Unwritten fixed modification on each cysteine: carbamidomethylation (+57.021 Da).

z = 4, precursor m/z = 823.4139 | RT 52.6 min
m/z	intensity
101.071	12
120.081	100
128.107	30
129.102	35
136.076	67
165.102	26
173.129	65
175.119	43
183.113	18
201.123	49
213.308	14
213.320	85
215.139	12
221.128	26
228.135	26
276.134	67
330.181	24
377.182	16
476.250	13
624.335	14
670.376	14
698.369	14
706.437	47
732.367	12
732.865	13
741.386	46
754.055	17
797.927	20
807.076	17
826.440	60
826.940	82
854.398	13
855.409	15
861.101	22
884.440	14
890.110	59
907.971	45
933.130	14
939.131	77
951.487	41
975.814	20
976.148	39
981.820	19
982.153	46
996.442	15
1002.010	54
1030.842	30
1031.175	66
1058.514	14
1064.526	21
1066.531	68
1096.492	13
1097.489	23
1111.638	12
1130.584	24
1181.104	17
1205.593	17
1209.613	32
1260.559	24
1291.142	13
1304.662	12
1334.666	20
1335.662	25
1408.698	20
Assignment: VTFQFSYGTKETSYGLSFFKPRPGNFER
Match confidence: firm
Mods: none; Precursor error: +2.1 ppm; Bonds covered: 18 of 27; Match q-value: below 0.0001; Protein: Sorting and assembly machinery component 50 homolog (SAMM50, Q9Y512); Position in protein: 159-186; Organism: Homo sapiens; Neutral mass: 3289.626 Da; Order taken from the database: S17-F18, F19-E27
Annotated peaks:
m/z 120.08: imm F
m/z 826.94: y14 2+ isotope
m/z 939.13: y24 3+
m/z 1066.53: y18 2+
m/z 276.13: FQ internal
m/z 136.08: imm Y
m/z 1031.18: y26 3+ isotope
m/z 173.13: a2
m/z 826.44: y14 2+
m/z 890.11: y23 3+
m/z 1002.01: y17 2+
m/z 201.12: b2
m/z 982.15: y25 3+ isotope
m/z 741.39: y12 2+
m/z 907.97: y15 2+
m/z 175.12: y1
m/z 951.49: y16 2+
m/z 1209.61: y21 2+
m/z 1030.84: y26 3+
m/z 1130.58: y19 2+
m/z 330.18: b3-H2O
m/z 861.10: y22 3+
m/z 1064.53: y27 3+
m/z 1334.67: y23 2+
m/z 797.93: y13 2+
m/z 981.82: y25 3+
m/z 183.11: b2-H2O
m/z 754.06: y19 3+
m/z 1181.10: y20 2+
m/z 377.18: TFQ internal
m/z 855.41: b7-H2O
m/z 624.34: y10 2+
m/z 1291.14: y22 2+
m/z 476.25: b4
m/z 101.07: imm Q

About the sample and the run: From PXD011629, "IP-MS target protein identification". Recorded for this sample: material: SDS-PAGE gel band of immunoprecipitate; treatment: immunoprecipitation with monoclonal antibody; extract: antibody pull-down, in-gel digest. Digestion was done with trypsin. Fragmentation mode: HCD.